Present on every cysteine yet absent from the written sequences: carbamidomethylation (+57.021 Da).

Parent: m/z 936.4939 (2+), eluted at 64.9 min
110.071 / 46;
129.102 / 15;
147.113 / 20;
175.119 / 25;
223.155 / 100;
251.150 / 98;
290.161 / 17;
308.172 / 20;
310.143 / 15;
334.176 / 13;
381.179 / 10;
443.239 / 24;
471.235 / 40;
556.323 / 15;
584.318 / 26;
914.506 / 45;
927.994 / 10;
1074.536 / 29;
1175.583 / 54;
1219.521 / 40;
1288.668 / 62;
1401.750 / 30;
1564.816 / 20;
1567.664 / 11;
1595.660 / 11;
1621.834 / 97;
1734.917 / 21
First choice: HLGYILTCPSNLGTGLR (confidence 99%)
Modified residues: only the fixed ones
Formula: C82H134N24O24S
Precursor mass error: +0.5 ppm
Matched intensity: 86%
Bonds covered: 9 of 16
Source protein: Creatine kinase B-type (CKB, P12277)
Position in protein: 276-292
Protein's organism: Homo sapiens
Order not shown by the fragments: P9-L16
Annotation: 110.071 = imm H, 175.119 = y1, 223.155 = a2, 251.150 = b2, 290.161 = b3-H2O, 308.172 = b3, 334.176 = int LGY, 443.239 = a4, 471.235 = b4, 556.323 = a5, 584.318 = b5, 914.506 = y9, 1074.536 = y10, 1175.583 = y11, 1288.668 = y12, 1401.750 = y13, 1564.816 = y14, 1621.834 = y15, 1734.917 = y16

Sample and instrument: Sample organism: Homo sapiens. Recorded for this sample: clinical group: histologically normal; time: adult; material: frontal cortex; extract: basic reversed-phase peptide fractionation; method: basic reversed-phase fractionation, LTQ Orbitrap Elite; fraction: 12. The experiment used HCD for fragmentation.